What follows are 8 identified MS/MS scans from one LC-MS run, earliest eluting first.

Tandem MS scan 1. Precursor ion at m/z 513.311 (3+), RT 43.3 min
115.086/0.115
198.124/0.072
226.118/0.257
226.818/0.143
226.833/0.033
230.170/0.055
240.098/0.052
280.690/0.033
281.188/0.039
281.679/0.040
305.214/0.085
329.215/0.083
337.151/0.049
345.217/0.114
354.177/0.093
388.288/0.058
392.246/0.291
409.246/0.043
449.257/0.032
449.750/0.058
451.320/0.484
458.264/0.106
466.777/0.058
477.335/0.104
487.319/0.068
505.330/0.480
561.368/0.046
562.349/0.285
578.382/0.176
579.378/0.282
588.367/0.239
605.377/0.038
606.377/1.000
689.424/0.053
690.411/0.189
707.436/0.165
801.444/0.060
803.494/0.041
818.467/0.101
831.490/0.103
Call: [TMTpro]-SLTPQQQK[TMTpro]
Reliability: 99%
Modified residues: a TMTpro tag on the N-terminus and a TMTpro tag on K8
Intensity explained: 83%
Measured neutral mass: 1536.911 Da
Fragment ions: 198.124 (int. PQ-CO); 226.118 (int. PQ); 281.679 (y2-NH3^2+); 305.214 (cleaved tag); 354.177 (int. PQQ); 392.246 (b1); 451.320 (y1); 458.264 (y5-NH3^2+); 466.777 (y5^2+); 477.335 (a2); 487.319 (b2-H2O); 505.330 (b2); 561.368 (y2-H2O); 562.349 (y2-NH3); 578.382 (a3); 579.378 (y2); 588.367 (b3-H2O); 606.377 (b3); 689.424 (y3-H2O); 690.411 (y3-NH3); 707.436 (y3); 803.494 (a5); 818.467 (y4-NH3); 831.490 (b5)

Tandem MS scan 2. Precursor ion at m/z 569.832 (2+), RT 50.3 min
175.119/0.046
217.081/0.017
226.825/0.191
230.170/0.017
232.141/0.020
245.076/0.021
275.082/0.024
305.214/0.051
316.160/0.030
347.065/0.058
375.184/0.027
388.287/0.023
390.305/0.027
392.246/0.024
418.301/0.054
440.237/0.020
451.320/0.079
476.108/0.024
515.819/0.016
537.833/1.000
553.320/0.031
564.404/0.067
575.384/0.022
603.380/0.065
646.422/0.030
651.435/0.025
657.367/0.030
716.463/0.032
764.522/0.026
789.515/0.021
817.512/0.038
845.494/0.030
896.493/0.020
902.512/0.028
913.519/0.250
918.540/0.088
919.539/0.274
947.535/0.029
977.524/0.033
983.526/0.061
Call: [TMTpro]-IGQLTM[Oxidation]R
Reliability: 90%
Modified residues: a TMTpro tag on the N-terminus and oxidation on M6
Intensity explained: 47%
Measured neutral mass: 1137.649 Da
Fragment ions: 175.119 (y1); 305.214 (cleaved tag); 390.305 (a1); 418.301 (b1); 537.833 (p-CH4SO^2+); 575.384 (a3); 603.380 (b3); 657.367 (y6-CH4SO); 716.463 (b4); 789.515 (a5); 817.512 (b5)

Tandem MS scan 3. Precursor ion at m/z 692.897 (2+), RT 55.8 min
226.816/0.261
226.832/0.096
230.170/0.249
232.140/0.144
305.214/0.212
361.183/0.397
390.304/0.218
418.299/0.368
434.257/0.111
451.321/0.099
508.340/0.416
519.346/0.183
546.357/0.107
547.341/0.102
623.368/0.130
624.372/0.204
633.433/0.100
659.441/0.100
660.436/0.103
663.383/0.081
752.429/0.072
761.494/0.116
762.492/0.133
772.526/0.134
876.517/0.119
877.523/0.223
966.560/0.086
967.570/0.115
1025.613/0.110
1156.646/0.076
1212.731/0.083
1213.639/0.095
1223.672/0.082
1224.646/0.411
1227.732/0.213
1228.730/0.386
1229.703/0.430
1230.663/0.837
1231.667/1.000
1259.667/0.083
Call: [TMTpro]-LQLLHDEGR
Reliability: 99%
Modified residues: a TMTpro tag on the N-terminus
Intensity explained: 20%
Measured neutral mass: 1383.779 Da
Fragment ions: 232.140 (y2); 305.214 (cleaved tag); 361.183 (y3); 390.304 (a1); 418.299 (b1); 546.357 (b2); 659.441 (b3); 772.526 (b4)

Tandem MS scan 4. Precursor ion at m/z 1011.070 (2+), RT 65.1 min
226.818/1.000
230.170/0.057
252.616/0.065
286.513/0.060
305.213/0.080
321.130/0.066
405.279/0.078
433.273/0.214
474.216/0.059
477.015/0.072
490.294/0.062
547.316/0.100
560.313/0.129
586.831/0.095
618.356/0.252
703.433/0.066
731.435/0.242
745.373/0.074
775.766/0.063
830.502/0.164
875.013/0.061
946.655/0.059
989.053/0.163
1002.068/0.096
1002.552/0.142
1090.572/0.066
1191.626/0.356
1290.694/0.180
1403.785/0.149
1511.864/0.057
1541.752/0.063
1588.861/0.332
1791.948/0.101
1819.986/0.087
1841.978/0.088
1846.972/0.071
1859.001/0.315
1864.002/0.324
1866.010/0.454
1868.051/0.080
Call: [TMTpro]-QGGALVTSTAATVTGINR
Reliability: 90%
Modified residues: a TMTpro tag on the N-terminus
Intensity explained: 42%
Measured neutral mass: 2020.125 Da
Fragment ions: 305.213 (cleaved tag); 405.279 (a1); 433.273 (b1); 490.294 (b2); 547.316 (b3); 560.313 (y5); 618.356 (b4); 731.435 (b5); 830.502 (b6); 1002.068 (p-H2O^2+); 1002.552 (p-NH3^2+); 1090.572 (y11); 1191.626 (y12); 1290.694 (y13); 1403.785 (y14); 1588.861 (y17)

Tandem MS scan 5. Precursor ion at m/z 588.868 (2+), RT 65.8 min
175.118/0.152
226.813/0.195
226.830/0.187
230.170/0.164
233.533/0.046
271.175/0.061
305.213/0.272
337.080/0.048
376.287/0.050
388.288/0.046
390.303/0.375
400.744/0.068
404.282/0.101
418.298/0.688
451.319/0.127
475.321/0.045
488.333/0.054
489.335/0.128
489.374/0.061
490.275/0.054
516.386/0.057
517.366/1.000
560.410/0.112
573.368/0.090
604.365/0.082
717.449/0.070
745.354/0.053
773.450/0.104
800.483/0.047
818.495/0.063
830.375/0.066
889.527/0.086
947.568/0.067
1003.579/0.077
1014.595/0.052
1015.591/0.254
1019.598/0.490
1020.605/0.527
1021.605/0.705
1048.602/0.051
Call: [TMTpro]-VAELTALR
Reliability: 90%
Modified residues: a TMTpro tag on the N-terminus
Intensity explained: 18%
Measured neutral mass: 1175.721 Da
Fragment ions: 175.118 (y1); 271.175 (y2-NH3); 305.213 (cleaved tag); 376.287 (a1); 404.282 (b1); 475.321 (b2); 573.368 (y5); 604.365 (b3); 717.449 (b4); 773.450 (y7); 800.483 (b5-H2O); 818.495 (b5); 889.527 (b6)

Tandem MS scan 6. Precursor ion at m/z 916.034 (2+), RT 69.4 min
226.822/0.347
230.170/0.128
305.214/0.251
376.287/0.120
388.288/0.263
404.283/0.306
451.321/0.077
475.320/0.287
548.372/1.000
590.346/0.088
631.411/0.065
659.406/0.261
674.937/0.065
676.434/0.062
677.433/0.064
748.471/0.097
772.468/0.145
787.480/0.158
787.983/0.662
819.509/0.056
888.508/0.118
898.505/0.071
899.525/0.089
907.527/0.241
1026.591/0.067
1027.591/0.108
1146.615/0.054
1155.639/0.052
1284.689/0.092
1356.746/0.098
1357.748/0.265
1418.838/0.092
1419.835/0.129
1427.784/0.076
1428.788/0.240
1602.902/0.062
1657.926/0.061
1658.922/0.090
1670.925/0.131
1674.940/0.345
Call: [TMTpro]-VAPITTGDVVLQSAR
Reliability: 90%
Modified residues: a TMTpro tag on the N-terminus
Intensity explained: 23%
Measured neutral mass: 1830.053 Da
Fragment ions: 305.214 (cleaved tag); 376.287 (a1); 404.283 (b1); 475.320 (b2); 772.468 (y7); 907.527 (p-NH3^2+); 1146.615 (y11); 1356.746 (y13); 1427.784 (y14)

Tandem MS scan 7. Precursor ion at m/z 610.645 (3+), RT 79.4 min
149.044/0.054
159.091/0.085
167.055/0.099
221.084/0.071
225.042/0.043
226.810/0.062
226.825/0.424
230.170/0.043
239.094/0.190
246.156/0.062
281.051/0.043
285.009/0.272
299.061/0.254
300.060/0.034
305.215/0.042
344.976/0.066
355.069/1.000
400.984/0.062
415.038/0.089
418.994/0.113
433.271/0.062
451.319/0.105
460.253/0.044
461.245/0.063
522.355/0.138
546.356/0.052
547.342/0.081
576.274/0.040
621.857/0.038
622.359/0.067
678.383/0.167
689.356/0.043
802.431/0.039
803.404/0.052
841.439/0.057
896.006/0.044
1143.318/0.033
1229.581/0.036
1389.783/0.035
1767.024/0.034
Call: [TMTpro]-ELMYWNLDNTAR
Reliability: 90%
Modified residues: a TMTpro tag on the N-terminus
Intensity explained: 16%
Measured neutral mass: 1828.913 Da
Fragment ions: 159.091 (immonium W); 246.156 (y2); 305.215 (cleaved tag); 461.245 (y4); 547.342 (b2); 576.274 (y5); 678.383 (b3); 689.356 (y6); 803.404 (y7); 841.439 (b4)

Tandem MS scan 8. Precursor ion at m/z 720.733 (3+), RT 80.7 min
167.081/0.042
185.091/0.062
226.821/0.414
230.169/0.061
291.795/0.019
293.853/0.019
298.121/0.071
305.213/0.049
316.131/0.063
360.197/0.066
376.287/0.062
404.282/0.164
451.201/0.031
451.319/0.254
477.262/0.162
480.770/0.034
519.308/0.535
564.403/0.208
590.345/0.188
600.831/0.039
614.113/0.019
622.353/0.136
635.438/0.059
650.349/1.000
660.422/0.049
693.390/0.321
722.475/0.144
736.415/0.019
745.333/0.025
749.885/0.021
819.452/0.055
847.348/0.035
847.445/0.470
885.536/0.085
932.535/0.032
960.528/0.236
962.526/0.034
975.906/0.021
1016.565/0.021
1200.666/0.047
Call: [TMTpro]-GDIEQIPSMYSALK[TMTpro]
Reliability: 99%
Modified residues: a TMTpro tag on the N-terminus and a TMTpro tag on K14
Intensity explained: 41%
Measured neutral mass: 2159.177 Da
Fragment ions: 298.121 (int. PSM-H2O); 305.213 (cleaved tag); 316.131 (int. PSM); 451.319 (y1); 477.262 (b2); 564.403 (y2); 590.345 (b3); 600.831 (y8^2+); 635.438 (y3); 722.475 (y4); 819.452 (a5); 847.445 (b5); 885.536 (y5); 932.535 (a6); 960.528 (b6); 1016.565 (y6); 1200.666 (y8)

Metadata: enzyme=trypsin. The instrument used was Orbitrap Fusion Lumos.